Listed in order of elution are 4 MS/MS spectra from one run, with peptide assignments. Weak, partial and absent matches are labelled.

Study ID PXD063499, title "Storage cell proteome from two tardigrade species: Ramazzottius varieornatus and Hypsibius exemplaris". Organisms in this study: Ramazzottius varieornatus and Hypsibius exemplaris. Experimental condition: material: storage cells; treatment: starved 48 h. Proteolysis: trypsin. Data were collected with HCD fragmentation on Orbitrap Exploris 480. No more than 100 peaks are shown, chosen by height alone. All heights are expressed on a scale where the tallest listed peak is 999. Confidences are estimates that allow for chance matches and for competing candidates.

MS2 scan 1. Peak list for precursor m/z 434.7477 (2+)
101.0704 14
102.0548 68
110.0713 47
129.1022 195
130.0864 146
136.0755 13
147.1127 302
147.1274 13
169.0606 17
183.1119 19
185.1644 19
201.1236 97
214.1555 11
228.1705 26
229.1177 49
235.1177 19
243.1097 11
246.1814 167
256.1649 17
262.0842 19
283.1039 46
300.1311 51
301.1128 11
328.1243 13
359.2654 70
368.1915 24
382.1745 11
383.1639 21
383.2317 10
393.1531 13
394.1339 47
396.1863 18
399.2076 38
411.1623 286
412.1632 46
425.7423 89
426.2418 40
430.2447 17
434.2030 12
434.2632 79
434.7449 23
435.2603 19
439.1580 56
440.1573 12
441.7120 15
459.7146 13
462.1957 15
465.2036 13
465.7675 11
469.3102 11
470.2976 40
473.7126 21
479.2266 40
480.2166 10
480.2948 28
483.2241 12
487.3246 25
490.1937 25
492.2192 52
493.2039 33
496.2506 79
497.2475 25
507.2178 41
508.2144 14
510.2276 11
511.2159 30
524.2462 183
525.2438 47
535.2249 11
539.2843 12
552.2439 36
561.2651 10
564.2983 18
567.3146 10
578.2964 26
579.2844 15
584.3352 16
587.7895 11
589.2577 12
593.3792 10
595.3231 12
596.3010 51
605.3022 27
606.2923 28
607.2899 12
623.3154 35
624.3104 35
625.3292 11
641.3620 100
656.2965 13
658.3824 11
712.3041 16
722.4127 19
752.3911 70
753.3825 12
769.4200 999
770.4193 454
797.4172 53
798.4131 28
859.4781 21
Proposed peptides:
* VE[Dehydrated]GNQLVK: 90%
Peak assignments: 101.0704 (immonium Q), 129.1022 (y(1)-H2O), 130.0864 (y(1)-NH3), 147.1127 (y(1)), 169.0606 (int. E[Dehydrated]G), 183.1119 (a(2)), 228.1705 (y(2)-H2O), 243.1097 (int. NQ), 246.1814 (y(2)), 283.1039 (int. E[Dehydrated]GN), 300.1311 (int. GNQ), 359.2654 (y(3)), 382.1745 (b(4)), 411.1623 (int. E[Dehydrated]GNQ), 412.1632 (int. E[Dehydrated]GNQ M+1), 425.7423 (p-H2O++), 426.2418 (p-H2O++ M+1), 434.7449 (p++), 469.3102 (y(4)-H2O), 470.2976 (y(4)-NH3), 487.3246 (y(4)), 492.2192 (b(5)-H2O), 493.2039 (b(5)-NH3), 510.2276 (b(5)), 584.3352 (y(5)-NH3), 595.3231 (a(6)), 605.3022 (b(6)-H2O), 606.2923 (b(6)-NH3), 607.2899 (b(6)-NH3 M+1), 623.3154 (b(6)), 641.3620 (y(6)-NH3), 658.3824 (y(6)), 752.3911 (y(7)-NH3), 769.4200 (y(7)), 770.4193 (y(7) M+1)

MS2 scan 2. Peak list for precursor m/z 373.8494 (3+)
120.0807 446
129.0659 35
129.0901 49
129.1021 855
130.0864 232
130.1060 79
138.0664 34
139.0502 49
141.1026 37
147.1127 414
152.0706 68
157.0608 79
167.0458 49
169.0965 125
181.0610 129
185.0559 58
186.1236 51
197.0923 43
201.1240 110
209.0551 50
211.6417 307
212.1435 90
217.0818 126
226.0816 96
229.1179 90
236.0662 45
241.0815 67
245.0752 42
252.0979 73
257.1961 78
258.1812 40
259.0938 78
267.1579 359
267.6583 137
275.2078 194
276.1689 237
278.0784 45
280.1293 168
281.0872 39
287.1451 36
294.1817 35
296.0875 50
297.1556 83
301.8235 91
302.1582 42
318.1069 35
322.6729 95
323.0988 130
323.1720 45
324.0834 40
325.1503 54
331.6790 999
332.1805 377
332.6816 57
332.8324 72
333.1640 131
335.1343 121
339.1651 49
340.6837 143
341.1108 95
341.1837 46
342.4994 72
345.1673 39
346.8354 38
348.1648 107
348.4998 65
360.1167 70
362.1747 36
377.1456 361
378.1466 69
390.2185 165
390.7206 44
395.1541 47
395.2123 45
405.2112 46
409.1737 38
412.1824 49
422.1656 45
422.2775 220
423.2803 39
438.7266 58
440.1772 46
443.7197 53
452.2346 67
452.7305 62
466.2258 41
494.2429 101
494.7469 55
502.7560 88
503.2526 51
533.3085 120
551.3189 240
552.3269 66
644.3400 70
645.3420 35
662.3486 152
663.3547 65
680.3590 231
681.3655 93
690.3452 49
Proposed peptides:
* DE[Dehydrated]NVEEFKK: 75%
* D[Dehydrated]ENVEEFKK: 10%
These differ only in where the modification sits.
Peak assignments for the leading candidate: 120.0807 (immonium F), 129.1021 (y(1)-H2O), 130.0864 (y(1)-NH3), 130.1060 (y(1)-H2O M+1), 147.1127 (y(1)), 201.1240 (int. VE-CO), 209.0551 (b(2)-H2O), 211.6417 (y(3)++), 212.1435 (y(3)++ M+1), 226.0816 (int. E[Dehydrated]N), 229.1179 (int. VE), 241.0815 (int. EE-H2O), 257.1961 (y(2)-H2O), 258.1812 (y(2)-NH3), 259.0938 (int. EE), 267.1579 (y(4)-H2O++), 267.6583 (y(4)-H2O++ M+1), 275.2078 (y(2)), 276.1689 (int. FK), 323.0988 (b(3)-H2O), 324.0834 (b(3)-NH3), 325.1503 (int. E[Dehydrated]NV), 331.6790 (y(5)-H2O++), 332.1805 (y(5)-H2O++ M+1), 332.6816 (y(5)-H2O++ M+2), 340.6837 (y(5)++), 341.1108 (b(3)), 341.1837 (y(5)++ M+1), 390.2185 (y(6)++), 390.7206 (y(6)++ M+1), 405.2112 (int. EFK), 412.1824 (a(4)), 422.1656 (b(4)-H2O), 422.2775 (y(3)), 423.2803 (y(3) M+1), 438.7266 (y(7)-NH3++), 440.1772 (b(4)), 494.2429 (y(8)-NH3++), 494.7469 (y(8)-NH3++ M+1), 502.7560 (y(8)++), 533.3085 (y(4)-H2O), 551.3189 (y(4)), 552.3269 (y(4) M+1), 662.3486 (y(5)-H2O), 663.3547 (y(5)-H2O M+1), 680.3590 (y(5)), 681.3655 (y(5) M+1)

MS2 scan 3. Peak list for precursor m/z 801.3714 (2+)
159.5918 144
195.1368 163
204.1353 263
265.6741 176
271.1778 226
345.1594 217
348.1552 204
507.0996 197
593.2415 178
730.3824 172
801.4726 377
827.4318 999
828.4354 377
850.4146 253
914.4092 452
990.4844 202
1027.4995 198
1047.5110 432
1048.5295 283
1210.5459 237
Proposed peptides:
* EGGFYGYPYSYIGK isolated at M+1: 90%
Peak assignments: 204.1353 (y(2)), 348.1552 (int. PYS), 593.2415 (b(6)-H2O), 730.3824 (y(6)), 827.4318 (y(7)), 828.4354 (y(7) M+1), 990.4844 (y(8)), 1047.5110 (y(9))

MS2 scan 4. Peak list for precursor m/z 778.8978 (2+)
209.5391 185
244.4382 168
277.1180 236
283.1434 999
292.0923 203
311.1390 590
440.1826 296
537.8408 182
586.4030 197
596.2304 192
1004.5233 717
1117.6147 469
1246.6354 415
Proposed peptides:
* YFELSESDVQLVK: 85%
Peak assignments: 277.1180 (int. FE), 283.1434 (a(2)), 311.1390 (b(2)), 440.1826 (b(3)), 586.4030 (y(5)), 1004.5233 (y(9)), 1117.6147 (y(10)), 1246.6354 (y(11))